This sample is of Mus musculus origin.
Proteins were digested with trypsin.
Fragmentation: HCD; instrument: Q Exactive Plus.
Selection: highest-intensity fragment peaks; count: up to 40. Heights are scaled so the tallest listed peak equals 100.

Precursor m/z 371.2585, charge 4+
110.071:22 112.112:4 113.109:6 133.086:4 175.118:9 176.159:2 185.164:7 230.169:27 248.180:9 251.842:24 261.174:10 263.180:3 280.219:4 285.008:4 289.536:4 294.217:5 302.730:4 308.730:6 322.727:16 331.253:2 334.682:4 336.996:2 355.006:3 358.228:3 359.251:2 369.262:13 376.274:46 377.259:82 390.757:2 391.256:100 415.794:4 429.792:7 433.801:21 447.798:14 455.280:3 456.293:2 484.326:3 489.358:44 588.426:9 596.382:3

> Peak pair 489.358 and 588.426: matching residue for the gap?
With a residue mass of 99.068, valine (V) matches the gap of 99.068.

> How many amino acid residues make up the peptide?
Its length is 7 residues.

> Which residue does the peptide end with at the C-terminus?
K, lysine.

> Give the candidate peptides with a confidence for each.
[+229.1629]-K[+229.1629]GHIVIK[+229.1629]
P(correct): 0.95

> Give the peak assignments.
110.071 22 imm H
112.112 4 unassigned
113.109 6 unassigned
133.086 4 unassigned
175.118 9 unassigned
176.159 2 unassigned
185.164 7 unassigned
230.169 27 tag ion
248.180 9 unassigned
251.842 24 unassigned
261.174 10 b3 3+
263.180 3 unassigned
280.219 4 unassigned
285.008 4 unassigned
289.536 4 unassigned
294.217 5 b1 2+
302.730 4 unassigned
308.730 6 unassigned
322.727 16 b2 2+
331.253 2 unassigned
334.682 4 unassigned
336.996 2 unassigned
355.006 3 unassigned
358.228 3 unassigned
359.251 2 y1-NH3
369.262 13 unassigned
376.274 46 y1
377.259 82 unassigned
390.757 2 unassigned
391.256 100 b3 2+
415.794 4 unassigned
429.792 7 unassigned
433.801 21 unassigned
447.798 14 b4 2+
455.280 3 unassigned
456.293 2 unassigned
484.326 3 unassigned
489.358 44 y2
588.426 9 y3
596.382 3 unassigned

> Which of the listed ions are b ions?
b1, b2, b3 and b4.

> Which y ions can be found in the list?
y1, y2 and y3.

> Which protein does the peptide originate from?
Rap guanine nucleotide exchange factor 2 (Rapgef2, Q8CHG7), residues 267 to 273 (other genes whose proteins hold it: 1).

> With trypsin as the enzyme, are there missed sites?
Yes, 1: after K1.